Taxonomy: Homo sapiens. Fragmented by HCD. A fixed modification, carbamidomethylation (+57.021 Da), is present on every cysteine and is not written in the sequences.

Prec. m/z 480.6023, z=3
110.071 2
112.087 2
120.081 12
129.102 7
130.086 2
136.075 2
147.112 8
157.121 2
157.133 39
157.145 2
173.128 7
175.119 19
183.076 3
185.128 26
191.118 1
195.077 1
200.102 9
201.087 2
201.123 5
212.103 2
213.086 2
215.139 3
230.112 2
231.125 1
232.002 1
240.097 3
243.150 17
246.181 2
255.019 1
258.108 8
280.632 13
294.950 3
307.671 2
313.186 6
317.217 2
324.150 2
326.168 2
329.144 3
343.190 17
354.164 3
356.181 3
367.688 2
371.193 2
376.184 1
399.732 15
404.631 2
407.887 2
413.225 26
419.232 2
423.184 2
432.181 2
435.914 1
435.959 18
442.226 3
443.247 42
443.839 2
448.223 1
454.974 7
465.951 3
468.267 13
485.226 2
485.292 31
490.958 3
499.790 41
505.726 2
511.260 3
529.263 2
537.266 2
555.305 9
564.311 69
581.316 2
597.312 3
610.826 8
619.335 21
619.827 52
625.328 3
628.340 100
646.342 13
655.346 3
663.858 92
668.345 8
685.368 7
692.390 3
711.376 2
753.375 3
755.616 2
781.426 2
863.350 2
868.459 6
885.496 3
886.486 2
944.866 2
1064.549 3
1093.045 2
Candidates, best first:
1. LAQELSIAEPGRR [0.99]
Modifications: none
Elemental formula: C61H106N20O20
Mass error: -2.9 ppm
Protein match: Protein cramped-like (CRAMP1, Q96RY5)
Organism: Homo sapiens
Neutral mass: 1438.785 Da
What each peak is: imm(R-NH3) at 112.09; a2 at 157.13; LS-CO internal at 173.13; y1 at 175.12; AE-H2O internal at 183.08; b2 at 185.13; AQ internal at 200.10; AE internal at 201.09; LS internal at 201.12; QE-CO internal at 230.11; QE-H2O internal at 240.10; y4²⁺ at 243.15; QE internal at 258.11; y5²⁺ at 307.67; b3 at 313.19; AQE internal at 329.14; y6²⁺ at 343.19; QEL internal at 371.19; y7²⁺ at 399.73; y11³⁺ at 419.23; b4 at 442.23; y8²⁺ at 443.25; y4-NH3 at 468.27; y4 at 485.29; y9²⁺ at 499.79; y10²⁺ at 564.31; y5-NH3 at 597.31; y11-H2O²⁺ at 619.34; y11-NH3²⁺ at 619.83; y11²⁺ at 628.34; y12-NH3²⁺ at 655.35; y12²⁺ at 663.86; y6-NH3 at 668.35; y6 at 685.37; y7-NH3 at 781.43; y8-NH3 at 868.46; y8 at 885.50